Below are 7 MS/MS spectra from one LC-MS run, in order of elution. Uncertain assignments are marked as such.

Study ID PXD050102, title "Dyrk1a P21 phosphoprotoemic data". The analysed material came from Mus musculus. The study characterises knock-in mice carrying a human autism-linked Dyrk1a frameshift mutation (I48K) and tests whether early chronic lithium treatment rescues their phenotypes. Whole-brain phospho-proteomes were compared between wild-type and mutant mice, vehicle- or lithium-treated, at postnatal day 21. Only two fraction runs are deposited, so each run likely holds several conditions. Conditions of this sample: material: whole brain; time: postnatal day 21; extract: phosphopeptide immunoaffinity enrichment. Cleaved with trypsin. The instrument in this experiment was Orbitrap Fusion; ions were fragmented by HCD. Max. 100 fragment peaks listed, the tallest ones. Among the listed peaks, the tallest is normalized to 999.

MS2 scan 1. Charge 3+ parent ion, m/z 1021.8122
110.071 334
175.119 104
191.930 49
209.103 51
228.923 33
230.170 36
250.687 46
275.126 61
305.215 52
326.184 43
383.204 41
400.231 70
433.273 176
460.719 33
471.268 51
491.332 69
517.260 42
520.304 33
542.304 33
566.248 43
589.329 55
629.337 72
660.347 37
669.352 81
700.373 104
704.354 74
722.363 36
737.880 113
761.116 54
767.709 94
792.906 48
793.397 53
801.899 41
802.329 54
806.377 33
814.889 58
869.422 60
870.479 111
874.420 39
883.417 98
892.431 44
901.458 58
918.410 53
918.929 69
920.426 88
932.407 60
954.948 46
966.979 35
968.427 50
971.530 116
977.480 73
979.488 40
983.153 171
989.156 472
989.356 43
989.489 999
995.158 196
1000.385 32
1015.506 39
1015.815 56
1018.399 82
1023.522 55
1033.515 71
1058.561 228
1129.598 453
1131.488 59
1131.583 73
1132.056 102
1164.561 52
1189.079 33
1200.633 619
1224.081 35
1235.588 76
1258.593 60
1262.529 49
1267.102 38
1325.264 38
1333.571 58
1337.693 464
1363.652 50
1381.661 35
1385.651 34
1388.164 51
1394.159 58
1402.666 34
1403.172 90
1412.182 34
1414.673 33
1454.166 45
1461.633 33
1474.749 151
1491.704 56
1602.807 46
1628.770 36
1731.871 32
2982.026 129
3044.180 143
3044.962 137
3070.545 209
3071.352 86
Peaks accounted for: y_1 at 175.12; y_4 at 400.23; y_5 at 471.27; y_6 at 542.30; y_7 at 629.34; y_8 at 700.37; y_10 at 870.48; y_11 at 971.53; y_12 at 1058.56; y_13 at 1129.60; y_14 at 1200.63; y_15 at 1337.69; y_15²⁺ at 669.35; y_16 at 1474.75; y_16²⁺ at 737.88; y_17 at 1602.81; y_19²⁺ at 901.46; y_20²⁺ at 966.98; y_21²⁺ at 1023.52; y_24²⁺ at 1189.08; b_1 at 433.27; b_2 at 520.30; b_4 at 802.33; b_6 at 1018.40; b_7 at 1131.49; b_8 at 1262.53; b_9 at 1333.57; b_10 at 1461.63; b_13²⁺ at 932.41; y_3-NH3 at 326.18; y_4-NH3 at 383.20; y_15-H2O²⁺ at 660.35; y_17-H2O²⁺ at 792.91; y_17-NH3²⁺ at 793.40; y_26-H3PO4²⁺ at 1267.10; b_3-H3PO4 at 589.33; b_4-H3PO4 at 704.35; b_6-H3PO4 at 920.43; b_6-H2O at 1000.39; b_7-H3PO4 at 1033.52; b_8-H3PO4 at 1164.56; b_9-H3PO4 at 1235.59; b_10-H3PO4 at 1363.65; b_11-H3PO4 at 1491.70; b_12-H3PO4 at 1628.77; b_12-H3PO4²⁺ at 814.89; b_13-H3PO4²⁺ at 883.42; b_14-H3PO4²⁺ at 918.93; precursor-H3PO4³⁺ at 989.16; precursor-H2O³⁺ at 1015.82; internal-HA at 209.10; internal-HH at 275.13; immonium H at 110.07; cleaved tag at 305.22; precursor-H3PO4³⁺+i at 989.49
Top candidate: [TMTpro]-QSS[Phospho]DSELMAQQHHAASTGLASAAGPAR
Certainty: high
PTMs: a TMTpro tag on the N-terminus and phosphorylation on S3
Molecular formula: C116[13C]7H201N38[15N]2O47PS
Theoretical neutral mass: 3062.4202 Da
Neutral mass: 3062.415 Da

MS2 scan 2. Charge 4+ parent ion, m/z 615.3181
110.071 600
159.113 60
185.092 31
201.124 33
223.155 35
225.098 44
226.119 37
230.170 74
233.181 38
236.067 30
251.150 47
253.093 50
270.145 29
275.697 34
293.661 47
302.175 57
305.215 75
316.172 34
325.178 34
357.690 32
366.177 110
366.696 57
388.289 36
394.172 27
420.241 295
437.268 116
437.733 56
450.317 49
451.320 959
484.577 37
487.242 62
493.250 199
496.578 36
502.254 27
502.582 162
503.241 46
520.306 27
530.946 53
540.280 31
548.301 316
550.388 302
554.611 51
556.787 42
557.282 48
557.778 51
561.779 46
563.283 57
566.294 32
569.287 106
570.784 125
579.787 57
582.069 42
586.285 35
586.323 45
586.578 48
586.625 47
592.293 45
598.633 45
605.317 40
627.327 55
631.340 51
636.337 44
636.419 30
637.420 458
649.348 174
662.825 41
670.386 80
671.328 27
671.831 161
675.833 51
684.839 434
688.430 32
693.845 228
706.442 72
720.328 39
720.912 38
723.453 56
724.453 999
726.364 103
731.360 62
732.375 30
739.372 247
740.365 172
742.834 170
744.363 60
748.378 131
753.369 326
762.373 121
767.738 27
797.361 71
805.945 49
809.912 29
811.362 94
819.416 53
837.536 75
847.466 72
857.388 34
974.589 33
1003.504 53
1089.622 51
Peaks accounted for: y_1 at 451.32; y_2 at 550.39; y_2²⁺ at 275.70; y_3 at 637.42; y_4 at 724.45; y_5 at 837.54; y_6 at 974.59; y_7 at 1089.62; y_9²⁺ at 670.39; y_10²⁺ at 720.91; b_1 at 420.24; b_2 at 548.30; b_3 at 649.35; b_10²⁺ at 742.83; b_11²⁺ at 811.36; y_4-H2O at 706.44; y_12-H3PO4²⁺ at 805.95; b_3-H2O at 631.34; b_5-H3PO4 at 819.42; b_8-H3PO4²⁺ at 579.79; b_9-H3PO4²⁺ at 636.34; b_10-H3PO4²⁺ at 693.85; b_11-H3PO4²⁺ at 762.37; a_2 at 520.31; internal-IS at 201.12; internal-HI-CO at 223.16; internal-N[Deamidated]H-CO at 225.10; internal-HI at 251.15; internal-N[Deamidated]H at 253.09; internal-HIN[Deamidated] at 366.18; immonium H at 110.07; cleaved tag at 305.22
Top candidate: [TMTpro]-DQTTS[Phospho]TTHIN[Deamidated]HISSVK[TMTpro]
Certainty: high
PTMs: a TMTpro tag on the N-terminus, phosphorylation on S5, deamidation on N10 and a TMTpro tag on K16
Molecular formula: C89[13C]14H171N24[15N]4O38P
Theoretical neutral mass: 2457.2398 Da
Neutral mass: 2457.243 Da

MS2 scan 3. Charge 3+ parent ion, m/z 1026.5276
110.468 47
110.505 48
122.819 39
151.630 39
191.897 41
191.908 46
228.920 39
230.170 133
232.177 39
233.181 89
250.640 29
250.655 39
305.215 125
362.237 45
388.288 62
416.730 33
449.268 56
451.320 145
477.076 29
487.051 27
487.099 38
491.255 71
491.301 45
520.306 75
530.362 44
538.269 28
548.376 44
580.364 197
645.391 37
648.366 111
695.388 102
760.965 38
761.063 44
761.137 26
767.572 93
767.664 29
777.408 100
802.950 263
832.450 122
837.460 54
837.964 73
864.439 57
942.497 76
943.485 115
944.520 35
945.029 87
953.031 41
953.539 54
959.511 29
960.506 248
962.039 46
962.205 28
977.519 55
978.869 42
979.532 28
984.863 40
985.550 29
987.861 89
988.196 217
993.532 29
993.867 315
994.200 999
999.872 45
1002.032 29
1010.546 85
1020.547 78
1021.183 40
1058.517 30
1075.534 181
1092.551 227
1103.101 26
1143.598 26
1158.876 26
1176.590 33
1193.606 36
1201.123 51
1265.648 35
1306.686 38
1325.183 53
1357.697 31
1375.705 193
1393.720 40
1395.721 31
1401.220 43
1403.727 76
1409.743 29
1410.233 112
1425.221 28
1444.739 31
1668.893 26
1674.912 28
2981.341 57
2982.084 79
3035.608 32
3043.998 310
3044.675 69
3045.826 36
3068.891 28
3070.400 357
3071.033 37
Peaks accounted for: y_1 at 451.32; y_2 at 580.36; y_3 at 695.39; y_4 at 832.45; y_4²⁺ at 416.73; y_5 at 960.51; y_6 at 1075.53; y_6²⁺ at 538.27; y_8²⁺ at 802.95; b_1 at 362.24; b_2 at 449.27; b_3 at 520.31; b_4 at 648.37; b_5 at 777.41; b_6 at 864.44; b_7 at 977.52; b_8 at 1092.55; b_9 at 1193.61; b_10 at 1306.69; b_13²⁺ at 1002.03; y_5-H2O at 942.50; y_5-NH3 at 943.49; y_6-NH3 at 1058.52; y_9-H3PO4²⁺ at 837.46; y_11-H3PO4²⁺ at 944.52; b_7-H2O at 959.51; b_11-H3PO4 at 1375.71; b_13-H3PO4²⁺ at 953.03; b_14-H3PO4²⁺ at 1010.55; precursor-H3PO4³⁺ at 993.87; internal-PK[TMTpro]N[Deamidated] at 645.39; cleaved tag at 305.22; y_9-H3PO4²⁺+i at 837.96; b_13-H3PO4²⁺+i at 953.54; precursor-H3PO4³⁺+i at 994.20
Top candidate: [TMTpro]-GSAQESLDTIS[Phospho]PK[TMTpro]N[Deamidated]QHDEK[TMTpro]
Certainty: high
PTMs: a TMTpro tag on the N-terminus, phosphorylation on S11, a TMTpro tag on K13, deamidation on N14 and a TMTpro tag on K19
Molecular formula: C109[13C]21H213N28[15N]6O48P
Theoretical neutral mass: 3076.5536 Da
Neutral mass: 3076.561 Da

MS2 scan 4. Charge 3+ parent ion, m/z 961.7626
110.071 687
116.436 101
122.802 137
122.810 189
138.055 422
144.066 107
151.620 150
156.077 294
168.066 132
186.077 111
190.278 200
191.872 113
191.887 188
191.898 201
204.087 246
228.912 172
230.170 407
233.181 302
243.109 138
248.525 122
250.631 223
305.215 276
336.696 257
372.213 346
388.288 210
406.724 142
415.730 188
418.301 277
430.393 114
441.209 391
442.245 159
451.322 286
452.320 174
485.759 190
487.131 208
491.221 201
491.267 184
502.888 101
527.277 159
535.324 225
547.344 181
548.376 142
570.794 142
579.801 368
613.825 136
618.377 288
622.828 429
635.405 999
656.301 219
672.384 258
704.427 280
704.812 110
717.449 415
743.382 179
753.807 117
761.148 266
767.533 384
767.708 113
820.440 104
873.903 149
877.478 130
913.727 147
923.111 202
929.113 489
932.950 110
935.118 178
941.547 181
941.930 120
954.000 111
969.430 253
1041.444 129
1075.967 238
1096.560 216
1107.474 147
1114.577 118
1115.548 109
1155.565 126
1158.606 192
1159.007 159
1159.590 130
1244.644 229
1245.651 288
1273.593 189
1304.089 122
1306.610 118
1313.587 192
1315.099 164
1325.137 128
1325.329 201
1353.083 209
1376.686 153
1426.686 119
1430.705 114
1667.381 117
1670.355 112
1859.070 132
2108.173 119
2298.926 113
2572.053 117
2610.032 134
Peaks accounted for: y_1 at 451.32; y_3 at 635.41; b_1 at 418.30; b_2 at 547.34; b_3 at 618.38; b_4 at 717.45; b_6 at 941.55; b_9 at 1244.64; b_9²⁺ at 622.83; y_4-H3PO4 at 704.43; y_8-H3PO4 at 1096.56; b_9-H2O²⁺ at 613.83; immonium H at 110.07; cleaved tag at 305.22; b_9+i at 1245.65
Top candidate: [TMTpro]-LEAVSHTSDM[Oxidation]HC[Carbamidomethyl]GYGDS[Phospho]PSK[TMTpro] as its M+1 isotope
Certainty: low
Neutral mass: 2882.266 Da (M+1 peak)

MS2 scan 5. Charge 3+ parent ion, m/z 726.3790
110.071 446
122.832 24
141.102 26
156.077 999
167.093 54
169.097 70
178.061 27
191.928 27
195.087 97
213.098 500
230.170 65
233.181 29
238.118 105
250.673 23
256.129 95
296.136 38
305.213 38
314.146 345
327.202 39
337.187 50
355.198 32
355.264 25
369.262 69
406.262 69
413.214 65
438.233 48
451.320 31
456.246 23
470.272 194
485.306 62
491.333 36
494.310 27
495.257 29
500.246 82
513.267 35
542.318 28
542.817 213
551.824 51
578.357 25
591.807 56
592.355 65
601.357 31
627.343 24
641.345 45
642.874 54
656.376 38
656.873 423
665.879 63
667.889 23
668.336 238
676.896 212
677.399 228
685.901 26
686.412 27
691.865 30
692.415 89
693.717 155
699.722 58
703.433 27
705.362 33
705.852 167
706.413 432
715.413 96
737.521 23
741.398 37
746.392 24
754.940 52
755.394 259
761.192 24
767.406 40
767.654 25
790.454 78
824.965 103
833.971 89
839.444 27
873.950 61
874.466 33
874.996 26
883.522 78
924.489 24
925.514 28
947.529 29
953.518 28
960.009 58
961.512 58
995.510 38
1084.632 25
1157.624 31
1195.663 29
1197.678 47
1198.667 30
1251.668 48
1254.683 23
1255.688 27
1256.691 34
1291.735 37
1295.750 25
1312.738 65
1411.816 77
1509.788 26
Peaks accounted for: y_1 at 156.08; y_2 at 213.10; y_3 at 314.15; y_4 at 413.21; y_5 at 500.25; y_7 at 668.34; y_8 at 767.41; y_10 at 995.51; b_1 at 737.52; b_1²⁺ at 369.26; b_4²⁺ at 591.81; b_5²⁺ at 641.35; b_7 at 1509.79; b_7²⁺ at 755.39; b_9²⁺ at 839.44; y_2-H2O at 195.09; y_3-H2O at 296.14; b_3-H3PO4²⁺ at 485.31; b_4-H3PO4 at 1084.63; b_4-H3PO4²⁺ at 542.82; b_5-H3PO4²⁺ at 592.36; b_6-H3PO4 at 1312.74; b_6-H3PO4²⁺ at 656.87; b_7-H3PO4 at 1411.82; b_7-H3PO4²⁺ at 706.41; b_7-H2O²⁺ at 746.39; b_8-H3PO4²⁺ at 754.94; b_9-H3PO4²⁺ at 790.45; b_10-H3PO4²⁺ at 833.97; b_10-H2O²⁺ at 873.95; precursor-H3PO4³⁺ at 693.72; internal-PA-CO at 141.10; internal-PA at 169.10; internal-PAS-H2O at 238.12; internal-PAS at 256.13; internal-VPAS at 355.20; internal-PASVT at 456.25; internal-PASVTG at 513.27; immonium H at 110.07; cleaved tag at 305.21
Top candidate: [TMTpro]-K[TMTpro]YS[Phospho]DVEVPASVTGH
Certainty: very high
PTMs: a TMTpro tag on the N-terminus, a TMTpro tag on K1 and phosphorylation on S3
Molecular formula: C81[13C]14H152N19[15N]4O32P
Theoretical neutral mass: 2176.1062 Da
Neutral mass: 2176.115 Da
Specificity: one end was not made by the enzyme

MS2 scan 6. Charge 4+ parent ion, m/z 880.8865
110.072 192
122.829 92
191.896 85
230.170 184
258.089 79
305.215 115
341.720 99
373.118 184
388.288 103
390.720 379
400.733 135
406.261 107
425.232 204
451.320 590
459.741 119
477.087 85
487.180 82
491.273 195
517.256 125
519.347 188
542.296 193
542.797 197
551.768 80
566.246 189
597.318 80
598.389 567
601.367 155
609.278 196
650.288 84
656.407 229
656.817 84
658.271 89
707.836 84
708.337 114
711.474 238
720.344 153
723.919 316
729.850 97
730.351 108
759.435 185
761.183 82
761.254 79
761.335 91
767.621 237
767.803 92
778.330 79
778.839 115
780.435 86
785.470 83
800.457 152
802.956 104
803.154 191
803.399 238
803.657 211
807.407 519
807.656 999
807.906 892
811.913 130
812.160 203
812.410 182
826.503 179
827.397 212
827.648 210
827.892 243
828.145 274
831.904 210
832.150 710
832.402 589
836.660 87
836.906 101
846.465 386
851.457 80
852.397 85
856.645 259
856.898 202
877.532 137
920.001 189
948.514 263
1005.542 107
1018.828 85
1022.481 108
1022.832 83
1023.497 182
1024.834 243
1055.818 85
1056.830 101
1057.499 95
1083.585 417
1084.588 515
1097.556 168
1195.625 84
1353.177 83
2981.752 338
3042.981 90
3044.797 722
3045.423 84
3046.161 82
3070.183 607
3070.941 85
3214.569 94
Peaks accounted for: y_1 at 451.32; y_5 at 877.53; y_8²⁺ at 601.37; y_11²⁺ at 723.92; y_12²⁺ at 759.44; y_13²⁺ at 802.96; y_14²⁺ at 846.47; y_15²⁺ at 920.00; y_16²⁺ at 948.51; y_17²⁺ at 1005.54; b_4 at 780.44; b_4²⁺ at 390.72; y_19-H3PO4²⁺ at 1097.56; b_5-H3PO4²⁺ at 425.23; b_7-H3PO4²⁺ at 566.25; cleaved tag at 305.22
Top candidate: [TMTpro]-RFGDS[Phospho]S[Phospho]DS[Phospho]DNGFSSAGSTPARPTVEK[TMTpro]
Certainty: very high
PTMs: a TMTpro tag on the N-terminus, phosphorylation on S5, phosphorylation on S6, phosphorylation on S8 and a TMTpro tag on K26
Molecular formula: C126[13C]14H223N36[15N]4O59P3
Theoretical neutral mass: 3519.5243 Da
Neutral mass: 3519.517 Da

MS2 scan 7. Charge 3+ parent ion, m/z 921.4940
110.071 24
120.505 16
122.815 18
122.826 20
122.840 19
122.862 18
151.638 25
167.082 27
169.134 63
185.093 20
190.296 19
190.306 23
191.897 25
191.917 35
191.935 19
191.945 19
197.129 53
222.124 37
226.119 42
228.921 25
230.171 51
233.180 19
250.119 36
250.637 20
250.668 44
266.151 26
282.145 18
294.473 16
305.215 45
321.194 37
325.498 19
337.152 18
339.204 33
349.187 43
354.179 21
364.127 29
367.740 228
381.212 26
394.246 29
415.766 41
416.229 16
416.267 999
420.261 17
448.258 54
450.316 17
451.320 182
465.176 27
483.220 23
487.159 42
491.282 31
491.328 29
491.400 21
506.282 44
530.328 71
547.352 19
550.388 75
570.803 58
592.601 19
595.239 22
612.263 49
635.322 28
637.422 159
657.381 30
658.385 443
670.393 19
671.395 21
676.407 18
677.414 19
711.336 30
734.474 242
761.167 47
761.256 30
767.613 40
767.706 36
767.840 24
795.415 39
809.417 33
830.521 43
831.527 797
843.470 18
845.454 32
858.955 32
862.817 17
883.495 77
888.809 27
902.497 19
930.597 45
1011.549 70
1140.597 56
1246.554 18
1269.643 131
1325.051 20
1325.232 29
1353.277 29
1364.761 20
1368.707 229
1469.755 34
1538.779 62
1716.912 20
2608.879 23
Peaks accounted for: y_1 at 451.32; y_2 at 550.39; y_3 at 637.42; y_4 at 734.47; y_4²⁺ at 367.74; y_5 at 831.53; y_5²⁺ at 416.27; y_6 at 930.60; b_2 at 530.33; b_3 at 658.39; b_5 at 883.50; b_6 at 1011.55; b_7 at 1140.60; b_8 at 1269.64; b_9 at 1368.71; b_10 at 1469.76; b_11-H3PO4 at 1538.78; internal-PS-H2O at 167.08; internal-PV-CO at 169.13; internal-PS at 185.09; internal-PV at 197.13; internal-QP at 226.12; internal-PPS at 282.15; internal-QQP at 354.18; internal-S[Phospho]PV at 364.13; internal-VPPS at 381.21; internal-VTS[Phospho]P at 465.18; internal-PQQE at 483.22; internal-PQQEE at 612.26; internal-PQQEEV at 711.34; cleaved tag at 305.22
Top candidate: [TMTpro]-PQQPQQEEVTS[Phospho]PVVPPSVK[TMTpro]
Certainty: very high
PTMs: a TMTpro tag on the N-terminus, phosphorylation on S11 and a TMTpro tag on K19
Molecular formula: C107[13C]14H199N26[15N]4O40P
Theoretical neutral mass: 2761.4549 Da
Neutral mass: 2761.460 Da